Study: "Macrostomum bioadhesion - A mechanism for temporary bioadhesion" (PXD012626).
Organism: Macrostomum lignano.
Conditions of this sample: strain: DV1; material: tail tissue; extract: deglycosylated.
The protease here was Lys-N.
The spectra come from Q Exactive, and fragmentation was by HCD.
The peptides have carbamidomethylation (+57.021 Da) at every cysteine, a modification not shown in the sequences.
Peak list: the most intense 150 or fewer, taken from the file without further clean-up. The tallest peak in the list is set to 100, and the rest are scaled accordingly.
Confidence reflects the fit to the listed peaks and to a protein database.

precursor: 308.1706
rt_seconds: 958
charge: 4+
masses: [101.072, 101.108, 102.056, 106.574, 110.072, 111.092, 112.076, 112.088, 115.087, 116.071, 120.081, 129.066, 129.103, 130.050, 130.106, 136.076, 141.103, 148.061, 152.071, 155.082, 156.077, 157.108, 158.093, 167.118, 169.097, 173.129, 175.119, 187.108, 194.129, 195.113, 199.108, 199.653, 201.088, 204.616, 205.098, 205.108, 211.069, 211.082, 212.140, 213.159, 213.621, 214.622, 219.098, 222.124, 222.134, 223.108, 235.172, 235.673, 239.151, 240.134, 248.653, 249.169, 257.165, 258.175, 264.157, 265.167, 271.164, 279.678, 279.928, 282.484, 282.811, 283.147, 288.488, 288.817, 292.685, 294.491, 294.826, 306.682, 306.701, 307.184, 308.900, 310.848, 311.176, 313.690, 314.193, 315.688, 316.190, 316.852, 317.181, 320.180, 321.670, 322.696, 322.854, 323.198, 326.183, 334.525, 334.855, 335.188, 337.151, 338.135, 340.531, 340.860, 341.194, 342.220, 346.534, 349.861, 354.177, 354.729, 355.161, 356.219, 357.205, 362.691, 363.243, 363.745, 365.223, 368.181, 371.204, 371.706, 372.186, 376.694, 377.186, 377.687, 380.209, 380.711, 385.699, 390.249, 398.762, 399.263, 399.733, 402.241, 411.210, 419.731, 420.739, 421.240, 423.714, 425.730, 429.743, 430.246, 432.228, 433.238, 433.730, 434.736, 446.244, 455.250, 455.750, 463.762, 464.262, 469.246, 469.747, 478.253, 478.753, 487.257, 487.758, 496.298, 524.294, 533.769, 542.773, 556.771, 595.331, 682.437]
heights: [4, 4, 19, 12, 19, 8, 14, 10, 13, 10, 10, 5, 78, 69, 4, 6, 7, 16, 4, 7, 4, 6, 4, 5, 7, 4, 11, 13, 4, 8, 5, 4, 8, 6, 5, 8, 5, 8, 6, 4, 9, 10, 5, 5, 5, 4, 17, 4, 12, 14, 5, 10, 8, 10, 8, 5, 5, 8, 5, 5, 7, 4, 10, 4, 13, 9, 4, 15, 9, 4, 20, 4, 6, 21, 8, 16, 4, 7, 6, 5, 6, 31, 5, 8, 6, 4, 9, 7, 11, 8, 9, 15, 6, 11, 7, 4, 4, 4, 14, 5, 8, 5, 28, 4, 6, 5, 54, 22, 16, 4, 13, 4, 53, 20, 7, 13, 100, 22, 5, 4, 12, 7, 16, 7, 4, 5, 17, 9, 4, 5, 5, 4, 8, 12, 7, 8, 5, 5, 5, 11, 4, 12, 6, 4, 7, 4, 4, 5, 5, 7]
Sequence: KQDVDRRLAE, 0.99
Theoretical neutral mass: 1228.6524 Da; Bond coverage: 6 of 9; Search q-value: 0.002; Measured neutral mass: 1228.653 Da; Residues the ladder does not order: K1-Q2, R6-L8
Interpreted peaks: 148.061: y1 | 219.098: y2 | 322.696: y5²⁺ | 380.209: y6²⁺ | 429.743: y7²⁺ | 487.257: y8²⁺ | 372.186: b3 | 130.050: y1-H2O | 201.088: y2-H2O | 313.690: y5-H2O²⁺ | 371.204: y6-H2O²⁺ | 420.739: y7-H2O²⁺ | 478.253: y8-H2O²⁺ | 542.773: y9-NH3²⁺ | 239.151: b2-H2O | 240.134: b2-NH3 | 120.081: b2-H2O²⁺ | 354.177: b3-H2O | 355.161: b3-NH3 | 362.691: b6-H2O²⁺ | 101.108: a1 | 101.072: imm. Q | 102.056: imm. E | 112.088: imm. R-NH3 | 314.193: y5-H2O²⁺ isotope | 323.198: y5²⁺ isotope | 371.706: y6-H2O²⁺ isotope | 380.711: y6²⁺ isotope | 421.240: y7-H2O²⁺ isotope | 430.246: y7²⁺ isotope | 478.753: y8-H2O²⁺ isotope | 487.758: y8²⁺ isotope